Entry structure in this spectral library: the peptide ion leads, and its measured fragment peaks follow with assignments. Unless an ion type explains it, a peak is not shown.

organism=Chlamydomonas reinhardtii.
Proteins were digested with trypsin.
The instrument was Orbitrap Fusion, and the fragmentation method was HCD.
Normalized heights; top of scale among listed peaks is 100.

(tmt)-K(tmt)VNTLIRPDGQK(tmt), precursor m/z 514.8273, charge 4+
230.1707	45	tag ion
244.1596	12	y2-NH3^2+
376.2762	87	y1
387.2229	8	y5^2+
400.7764	11	b3^2+
428.6235	15	b7^3+
451.2968	19	b4^2+
487.3100	21	y2-NH3
499.3172	80	b9^3+
504.3348	100	y2
507.8397	30	b5^2+
510.3242	11	p-H2O^4+
510.5753	14	p-NH3^4+
510.8225	16	p-NH3^4+ isotope
511.0700	15	p-NH3^4+ 2nd isotope
561.3571	67	y3
578.3612	9	y8^2+
628.8827	9	y9^2+
633.9235	26	b7-NH3^2+
676.3842	9	y4
685.9088	12	y10^2+
686.4056	15	y10^2+ isotope
735.4395	12	y11^2+
773.4420	29	y5
Certainty: 99%

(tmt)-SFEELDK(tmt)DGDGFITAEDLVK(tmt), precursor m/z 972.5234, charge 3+
230.1704	56	tag ion
376.2764	51	y1
475.3491	14	y2
588.4298	22	y3
703.4610	16	y4
711.8813	39	b8^2+
722.3566	19	b4
797.9077	100	b10^2+
826.4181	19	b11^2+
899.9522	36	b12^2+
903.5438	21	y6
950.4584	18	b6
956.4955	28	b13^2+
966.5179	36	p-H2O^3+
983.5540	27	y14^2+
1004.5728	50	y7
1007.0263	22	b14^2+
1097.5981	16	y16^2+
1164.5729	56	b17^2+
1321.7601	41	y10
Certainty: 99%